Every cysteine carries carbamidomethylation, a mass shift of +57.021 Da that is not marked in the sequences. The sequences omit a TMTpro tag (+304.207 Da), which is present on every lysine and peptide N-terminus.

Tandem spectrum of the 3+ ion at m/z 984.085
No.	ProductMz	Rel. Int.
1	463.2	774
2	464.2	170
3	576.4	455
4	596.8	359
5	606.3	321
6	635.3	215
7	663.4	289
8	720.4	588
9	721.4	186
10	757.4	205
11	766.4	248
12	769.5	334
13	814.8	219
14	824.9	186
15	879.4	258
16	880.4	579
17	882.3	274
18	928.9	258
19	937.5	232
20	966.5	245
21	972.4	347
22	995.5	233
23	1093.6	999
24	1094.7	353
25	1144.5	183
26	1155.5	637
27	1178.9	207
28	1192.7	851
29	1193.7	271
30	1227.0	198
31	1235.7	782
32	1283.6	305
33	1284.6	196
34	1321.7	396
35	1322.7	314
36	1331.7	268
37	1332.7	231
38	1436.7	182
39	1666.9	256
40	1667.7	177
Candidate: DSVCGNGVVEDTEQCDCGSLCQR via the M+1 peak (high)
Mods: only the fixed ones | Molecular formula: C107[13C]7H186N34[15N]2O47S4 | Calculated mass: 2948.2329 Da | Explained intensity: 80% | Bond coverage: 16 of 22 | From protein: Uncharacterized protein (LOC709999, A0A1D5R6E7) | Taxon: Macaca mulatta | Stretches of unproven order: D1-V3, G5-N6, G7-V8, C21-R23
Assigned peaks:
463.2,y3
576.4,y4
663.4,y5
720.4,y6
880.4,y7
995.5,y8
1155.5,y9
1283.6,y10
757.4,y12^2
814.8,y13^2
879.4,y14^2
928.9,y15^2
606.3,b3
766.4,b4
937.5,b6
1093.6,b8
1192.7,b9
596.8,b9^2
1321.7,b10
1436.7,b11
769.5,b12^2
1666.9,b13
824.9,b13-18^2
966.5,a7
464.2,y3+i
721.4,y6+i
1094.7,b8+i
1193.7,b9+i
1284.6,y10+i
1322.7,b10+i
1667.7,b13+i

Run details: Source species: Macaca mulatta. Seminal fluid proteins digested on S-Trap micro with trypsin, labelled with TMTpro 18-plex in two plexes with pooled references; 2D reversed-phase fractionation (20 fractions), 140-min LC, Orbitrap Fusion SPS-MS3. The sample: run type: fraction series; material: seminal fluid; mixed conditions: pre-THC, moderate THC, heavy THC and post-discontinuation samples plus pooled reference. The peptides come from proteins digested with trypsin. Acquisition instrument: Orbitrap Fusion. Fragment m/z values are accurate only to about 0.5.